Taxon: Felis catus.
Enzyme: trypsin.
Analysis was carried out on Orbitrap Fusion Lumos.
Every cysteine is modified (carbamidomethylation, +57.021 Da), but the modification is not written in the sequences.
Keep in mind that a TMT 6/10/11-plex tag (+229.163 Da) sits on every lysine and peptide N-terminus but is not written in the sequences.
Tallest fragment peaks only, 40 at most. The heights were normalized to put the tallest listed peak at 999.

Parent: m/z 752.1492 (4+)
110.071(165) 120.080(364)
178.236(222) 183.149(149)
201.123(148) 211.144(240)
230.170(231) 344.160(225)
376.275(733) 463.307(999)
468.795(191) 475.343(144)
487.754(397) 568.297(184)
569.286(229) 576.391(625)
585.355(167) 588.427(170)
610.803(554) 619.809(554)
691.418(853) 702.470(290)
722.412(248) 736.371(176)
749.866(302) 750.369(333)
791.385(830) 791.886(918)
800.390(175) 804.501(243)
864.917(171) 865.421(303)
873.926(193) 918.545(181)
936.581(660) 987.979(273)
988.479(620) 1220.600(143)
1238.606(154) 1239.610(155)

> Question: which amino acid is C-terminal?
Lysine, i.e. K.

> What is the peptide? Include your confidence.
NLQHHDYTPYTFLDLNLDLSK
Estimated probability: 99%

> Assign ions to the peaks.
y1 at 376.275, y2 at 463.307, y3 at 576.391, y4 at 691.418, y5 at 804.501, y6 at 918.545, b3 at 585.355, b4 at 722.412, b6 2+ at 487.754, b7 2+ at 569.286, b8 at 1238.606, b8 2+ at 619.809, b10 2+ at 749.866, b11 2+ at 800.390, b12 2+ at 873.926, b14 2+ at 987.979, b8-H2O at 1220.600, b8-H2O 2+ at 610.803, b11-H2O 2+ at 791.385, b12-H2O 2+ at 864.917, int. LS at 201.123, H immonium at 110.071, F immonium at 120.080, intact tag at 230.170, b10 2+ M+1 at 750.369, b11-H2O 2+ M+1 at 791.886, b12-H2O 2+ M+1 at 865.421, b14 2+ M+1 at 988.479, b8 M+1 at 1239.610